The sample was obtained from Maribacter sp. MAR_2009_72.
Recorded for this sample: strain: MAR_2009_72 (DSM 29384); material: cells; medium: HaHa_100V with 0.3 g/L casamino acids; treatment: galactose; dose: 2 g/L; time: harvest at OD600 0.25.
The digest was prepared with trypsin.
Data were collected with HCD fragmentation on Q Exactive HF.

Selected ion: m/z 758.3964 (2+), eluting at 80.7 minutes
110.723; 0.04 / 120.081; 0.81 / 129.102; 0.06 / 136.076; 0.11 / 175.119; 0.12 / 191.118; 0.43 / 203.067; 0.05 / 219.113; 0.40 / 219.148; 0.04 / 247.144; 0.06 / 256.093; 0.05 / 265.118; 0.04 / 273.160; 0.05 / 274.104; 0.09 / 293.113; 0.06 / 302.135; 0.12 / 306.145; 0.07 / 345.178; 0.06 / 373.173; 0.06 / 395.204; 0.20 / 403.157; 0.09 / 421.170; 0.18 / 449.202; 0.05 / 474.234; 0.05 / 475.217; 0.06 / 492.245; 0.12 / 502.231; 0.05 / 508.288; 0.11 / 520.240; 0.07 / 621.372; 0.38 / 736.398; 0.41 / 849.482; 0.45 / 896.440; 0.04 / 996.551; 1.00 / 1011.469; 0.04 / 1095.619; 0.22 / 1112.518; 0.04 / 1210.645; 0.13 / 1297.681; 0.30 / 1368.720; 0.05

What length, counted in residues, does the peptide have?
13 residues long.

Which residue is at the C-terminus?
R (arginine).

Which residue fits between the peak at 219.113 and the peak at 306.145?
Taking the difference yields 87.032, in agreement with serine (S), residue mass 87.032.

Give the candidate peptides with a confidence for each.
FASDVFIDLLGYR - 99%

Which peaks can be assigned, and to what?
120.081 (Imm-F); 136.076 (Imm-Y); 175.119 (y1); 191.118 (a2); 203.067 (int SD); 219.113 (b2); 219.148 (int VF-CO); 247.144 (int VF); 256.093 (int ASD-H2O); 274.104 (int ASD); 302.135 (int SDV); 306.145 (b3); 373.173 (int ASDV); 395.204 (y3); 403.157 (b4-H2O); 421.170 (b4); 449.202 (int SDVF); 492.245 (a5); 502.231 (b5-H2O); 508.288 (y4); 520.240 (b5); 621.372 (y5); 736.398 (y6); 849.482 (y7); 996.551 (y8); 1095.619 (y9); 1210.645 (y10); 1297.681 (y11); 1368.720 (y12)

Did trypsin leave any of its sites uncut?
Zero.

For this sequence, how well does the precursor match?
By calculation the m/z is 758.3957, which means an error of +0.9 ppm.